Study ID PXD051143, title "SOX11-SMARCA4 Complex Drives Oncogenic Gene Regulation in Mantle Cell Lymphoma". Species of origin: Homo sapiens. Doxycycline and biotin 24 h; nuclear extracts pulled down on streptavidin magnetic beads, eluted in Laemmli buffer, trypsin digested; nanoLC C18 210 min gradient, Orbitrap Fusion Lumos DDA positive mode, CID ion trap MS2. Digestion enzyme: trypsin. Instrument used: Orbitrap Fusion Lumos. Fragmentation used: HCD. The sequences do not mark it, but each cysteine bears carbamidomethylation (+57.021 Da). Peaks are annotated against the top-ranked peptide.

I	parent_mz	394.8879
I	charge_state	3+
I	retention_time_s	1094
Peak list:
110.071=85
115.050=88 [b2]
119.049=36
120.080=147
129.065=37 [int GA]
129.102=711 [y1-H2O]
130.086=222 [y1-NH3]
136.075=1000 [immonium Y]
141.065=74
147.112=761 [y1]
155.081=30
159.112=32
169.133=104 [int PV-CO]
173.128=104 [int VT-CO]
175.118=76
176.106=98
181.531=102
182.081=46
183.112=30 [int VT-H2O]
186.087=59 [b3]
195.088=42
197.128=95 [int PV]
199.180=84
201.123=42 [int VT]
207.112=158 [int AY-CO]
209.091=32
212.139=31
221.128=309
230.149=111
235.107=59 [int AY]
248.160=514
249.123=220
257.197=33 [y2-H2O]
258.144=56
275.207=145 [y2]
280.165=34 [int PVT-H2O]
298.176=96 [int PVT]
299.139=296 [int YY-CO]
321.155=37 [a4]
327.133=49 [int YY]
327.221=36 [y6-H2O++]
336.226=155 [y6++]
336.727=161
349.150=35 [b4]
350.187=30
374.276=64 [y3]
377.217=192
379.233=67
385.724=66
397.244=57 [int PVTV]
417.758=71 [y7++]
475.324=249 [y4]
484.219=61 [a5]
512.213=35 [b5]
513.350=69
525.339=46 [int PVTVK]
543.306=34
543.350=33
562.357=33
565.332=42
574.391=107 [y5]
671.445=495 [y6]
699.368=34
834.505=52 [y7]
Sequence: GGAYYPVTVKK
Confidence in the match: very high
Modifications: none | Elemental formula: C56H87N13O15 | Explained intensity: 66% | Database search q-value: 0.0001 | From protein: Methylcrotonoyl-CoA carboxylase beta chain, mitochondrial (MCCC2, Q9HCC0) | Protein positions: 142-152 | Protein's organism: Homo sapiens | Observed mass: 1181.642 Da | Residues the ladder does not order: none